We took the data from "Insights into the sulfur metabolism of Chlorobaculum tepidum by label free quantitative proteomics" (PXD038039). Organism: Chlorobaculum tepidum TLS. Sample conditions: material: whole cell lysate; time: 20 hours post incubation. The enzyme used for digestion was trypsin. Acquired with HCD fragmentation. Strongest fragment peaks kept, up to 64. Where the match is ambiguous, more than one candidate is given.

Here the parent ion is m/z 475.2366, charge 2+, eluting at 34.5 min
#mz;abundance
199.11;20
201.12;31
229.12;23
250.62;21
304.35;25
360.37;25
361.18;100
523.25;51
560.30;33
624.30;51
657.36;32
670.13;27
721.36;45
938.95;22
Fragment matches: y5+ = 523.25, y6+ +T = 624.30, y7+ +P = 721.36, y7++ = 361.18, b2+ +ID = 229.12, y6-CH4SO+ = 560.30, y7-CH4SO+ = 657.36, a2+ = 201.12, internal PT = 199.11
Sequences that fit:
1) IDPTATM(ox)GK: high
Modifications: oxidation on M7
Chemical formula: C39H68N10O15S
Calculated mass: 948.4586 Da
Matched intensity: 76%
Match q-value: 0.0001
From protein: Sulfur oxidation protein SoxB (soxB, Q8KDM5)
Taxon: Chlorobaculum tepidum
Neutral mass: 948.459 Da